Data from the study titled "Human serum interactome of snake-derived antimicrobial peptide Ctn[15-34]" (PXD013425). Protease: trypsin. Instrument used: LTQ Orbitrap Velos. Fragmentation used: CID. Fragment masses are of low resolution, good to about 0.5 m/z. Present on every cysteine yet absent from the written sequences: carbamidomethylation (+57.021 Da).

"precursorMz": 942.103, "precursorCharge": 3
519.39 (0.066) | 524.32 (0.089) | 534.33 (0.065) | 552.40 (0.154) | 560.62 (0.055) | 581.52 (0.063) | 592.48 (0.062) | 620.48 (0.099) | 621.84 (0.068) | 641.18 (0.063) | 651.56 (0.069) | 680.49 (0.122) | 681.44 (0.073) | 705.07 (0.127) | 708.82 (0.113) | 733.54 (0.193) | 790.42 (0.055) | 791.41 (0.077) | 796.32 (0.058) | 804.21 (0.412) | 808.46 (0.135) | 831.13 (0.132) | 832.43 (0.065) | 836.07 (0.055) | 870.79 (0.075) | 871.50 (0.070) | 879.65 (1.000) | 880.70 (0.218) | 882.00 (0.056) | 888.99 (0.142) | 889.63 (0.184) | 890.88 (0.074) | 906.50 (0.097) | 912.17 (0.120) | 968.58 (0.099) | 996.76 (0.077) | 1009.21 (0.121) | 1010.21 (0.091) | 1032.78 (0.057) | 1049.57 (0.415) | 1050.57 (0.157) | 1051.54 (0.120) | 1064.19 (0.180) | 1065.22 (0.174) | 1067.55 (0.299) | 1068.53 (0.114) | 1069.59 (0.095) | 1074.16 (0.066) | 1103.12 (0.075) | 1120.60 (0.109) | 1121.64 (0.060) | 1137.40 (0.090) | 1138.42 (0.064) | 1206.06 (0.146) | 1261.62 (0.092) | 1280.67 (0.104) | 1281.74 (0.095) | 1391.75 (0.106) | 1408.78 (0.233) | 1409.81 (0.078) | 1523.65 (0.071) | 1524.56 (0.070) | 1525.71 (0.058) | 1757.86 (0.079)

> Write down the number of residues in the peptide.
24 residues in total.

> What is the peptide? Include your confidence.
LGEDHKQCVPHDQCACGVLTSEKR - 0.99

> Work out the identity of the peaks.
519.39 = y4+, 524.32 = a5+, 552.40 = b5+, 620.48 = y5+, 651.56 = b11++, 680.49 = b6+, 705.07 = y12++, 708.82 = b12++, 733.54 = y6+, 790.42 = b7-H2O+, 791.41 = b7-NH3+, 804.21 = y20+++, 808.46 = b7+, 831.13 = y14++, 879.65 = y15++, 889.63 = y8+, 968.58 = b8+ or b16++, 1009.21 = y17++, 1049.57 = y9+, 1064.19 = y18-H2O++, 1067.55 = b9+, 1068.53 = b9+ isotope, 1103.12 = b19++, 1120.60 = y10+, 1121.64 = y10+ isotope, 1137.40 = y19++, 1206.06 = y20++, 1261.62 = b22++, 1280.67 = y11+, 1281.74 = y11+ isotope, 1391.75 = y12-NH3+, 1408.78 = y12+, 1409.81 = y12+ isotope, 1523.65 = y13+, 1524.56 = y13+ isotope

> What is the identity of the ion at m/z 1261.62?
The peak at m/z 1261.62 belongs to b22++, i.e. the first 22 residues (LGEDHKQCVPHDQCACGVLTSE), charge 2+.

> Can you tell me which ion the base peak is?
The ion y15++ gives the peak at m/z 879.65; it corresponds to the last 15 residues (PHDQCACGVLTSEKR), charge 2+.